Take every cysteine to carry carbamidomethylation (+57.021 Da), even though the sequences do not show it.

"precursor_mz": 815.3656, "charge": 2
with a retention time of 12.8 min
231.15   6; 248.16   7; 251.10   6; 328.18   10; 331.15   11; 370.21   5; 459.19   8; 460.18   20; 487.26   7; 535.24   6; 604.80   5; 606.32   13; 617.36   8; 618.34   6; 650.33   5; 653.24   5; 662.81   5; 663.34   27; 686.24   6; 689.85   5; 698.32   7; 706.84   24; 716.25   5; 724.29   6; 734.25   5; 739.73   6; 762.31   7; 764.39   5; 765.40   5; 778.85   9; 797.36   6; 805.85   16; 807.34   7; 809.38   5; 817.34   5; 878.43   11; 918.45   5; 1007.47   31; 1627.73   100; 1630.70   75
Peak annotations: y2 +TK 248.16 | y5 +PNF 606.32 | y6 +G 663.34 | y7 +T 764.39 | y8 +N 878.43 | y9 +E 1007.47 | y12++ +IEY 706.84 | b3 +GCI 331.15 | b4 +E 460.18 | y12-NH3++ 698.32 | int. IEYE 535.24
Match: GCIEYENTGPNFTK - 0.99
Modified residues: only the fixed ones; Chemical formula: C70H104N18O25S; Error: +1.6 ppm; Intensity explained: 32%; Backbone bonds with an ion: 9 of 13; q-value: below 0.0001; Organism: Saccharomyces cerevisiae; Residues whose order the peaks leave open: G1-C2, P10-F12, T13-K14

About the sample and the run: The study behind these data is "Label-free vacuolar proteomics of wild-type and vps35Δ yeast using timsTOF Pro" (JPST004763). The sample was taken from Saccharomyces cerevisiae. Recorded for this sample: strain: BY4741; material: isolated vacuoles; genotype: vps35 deletion; time: stationary phase. Protein digestion was performed with trypsin. Data were collected on timsTOF Pro.